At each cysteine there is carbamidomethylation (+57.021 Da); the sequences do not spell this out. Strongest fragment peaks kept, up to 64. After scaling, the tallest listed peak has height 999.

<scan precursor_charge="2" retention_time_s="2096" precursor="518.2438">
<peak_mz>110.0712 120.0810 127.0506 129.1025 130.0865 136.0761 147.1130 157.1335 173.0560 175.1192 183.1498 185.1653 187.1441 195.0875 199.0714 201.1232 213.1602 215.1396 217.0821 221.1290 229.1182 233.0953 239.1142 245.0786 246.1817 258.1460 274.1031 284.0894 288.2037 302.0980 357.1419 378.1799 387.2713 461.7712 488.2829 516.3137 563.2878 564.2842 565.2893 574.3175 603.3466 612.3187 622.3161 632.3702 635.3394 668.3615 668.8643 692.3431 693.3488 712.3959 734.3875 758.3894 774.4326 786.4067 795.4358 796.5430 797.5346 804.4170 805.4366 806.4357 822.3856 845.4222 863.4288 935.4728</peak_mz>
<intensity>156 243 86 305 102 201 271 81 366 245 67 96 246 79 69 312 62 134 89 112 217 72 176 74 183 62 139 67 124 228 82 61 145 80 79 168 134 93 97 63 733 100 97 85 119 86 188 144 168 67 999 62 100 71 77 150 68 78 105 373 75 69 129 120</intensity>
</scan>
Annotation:
  173.06 b(2)
  175.12 y(1)
  274.10 a(3)
  284.09 b(3)-18
  288.20 y(2)
  302.10 b(3)
  387.27 y(3)
  516.31 y(4)
  603.35 y(5)
  734.39 y(6)
  845.42 y(7)-18
  863.43 y(7)
ID: GN(deam)EMSEVLR [0.95]
Elemental formula: C41H70N12O17S
Calculated monoisotopic mass: 1034.4703 Da
Error: +2.7 ppm
Explained intensity: 34%
Cleavages seen: 7 of 8

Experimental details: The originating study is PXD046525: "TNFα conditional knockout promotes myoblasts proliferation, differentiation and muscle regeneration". Sample species: Mus musculus. Sample details: material: primary myoblasts; genotype: floxed control (Tnf flox); time: 2 days differentiation; extract: cytoplasmic protein fraction. The protease used was trypsin. Spectra were recorded on Orbitrap Exploris 480 using HCD fragmentation.